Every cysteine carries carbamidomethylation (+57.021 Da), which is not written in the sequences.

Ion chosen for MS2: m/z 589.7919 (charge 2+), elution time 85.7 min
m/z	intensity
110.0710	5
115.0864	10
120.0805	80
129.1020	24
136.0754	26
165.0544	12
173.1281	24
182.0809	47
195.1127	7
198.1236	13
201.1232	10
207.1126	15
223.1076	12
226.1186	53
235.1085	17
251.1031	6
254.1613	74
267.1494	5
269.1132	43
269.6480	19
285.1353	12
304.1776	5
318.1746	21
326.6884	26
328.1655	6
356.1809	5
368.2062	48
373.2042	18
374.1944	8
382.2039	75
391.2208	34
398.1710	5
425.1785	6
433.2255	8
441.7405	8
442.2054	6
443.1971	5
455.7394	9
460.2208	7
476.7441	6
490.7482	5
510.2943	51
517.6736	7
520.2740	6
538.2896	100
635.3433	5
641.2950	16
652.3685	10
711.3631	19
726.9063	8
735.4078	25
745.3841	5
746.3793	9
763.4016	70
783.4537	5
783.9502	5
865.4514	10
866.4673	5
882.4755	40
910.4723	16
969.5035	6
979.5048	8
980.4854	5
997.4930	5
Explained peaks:
  110.0710 Imm-H
  120.0805 Imm-F
  136.0754 Imm-Y
  182.0809 y1
  198.1236 int(PQ-CO)
  207.1126 int(FS-CO)
  226.1186 int(PQ)
  235.1085 int(FS)
  251.1031 y2-H2O
  254.1613 b2
  269.1132 y2
  269.6480 b4++
  285.1353 int(HF)
  318.1746 b5++
  374.1944 b3-NH3
  382.2039 b6++
  391.2208 b3
  398.1710 y3-H2O
  455.7394 b7++
  460.2208 int(PQFS)
  510.2943 a4
  520.2740 b4-H2O
  538.2896 b4
  635.3433 b5
  641.2950 y5
  735.4078 a6
  745.3841 b6-H2O
  746.3793 b6-NH3
  763.4016 b6
  882.4755 a7
  910.4723 b7
  969.5035 a8
  997.4930 b8
Call: RPHFPQFSY (near certain)
Molecular formula: C57H75N15O13
Monoisotopic mass: 1177.5669 Da
Precursor mass error: +2.0 ppm
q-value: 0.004
Measured neutral mass: 1177.569 Da
Cleavage: one end was not made by the enzyme
Order not fixed by the main ion series: R1-P2

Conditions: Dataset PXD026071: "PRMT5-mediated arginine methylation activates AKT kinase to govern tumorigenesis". The material is from Homo sapiens. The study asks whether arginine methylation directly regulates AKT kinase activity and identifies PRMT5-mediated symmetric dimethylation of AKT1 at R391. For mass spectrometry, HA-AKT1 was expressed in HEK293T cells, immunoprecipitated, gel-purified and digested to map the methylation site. Recorded for this sample: strain: HEK293T; material: cells; genotype: HA-AKT1 overexpression; time: 48 h post transfection; extract: HA immunoprecipitation, AKT1 gel band. The proteins had been digested by trypsin. Instrument and fragmentation method: Orbitrap Fusion Lumos, HCD.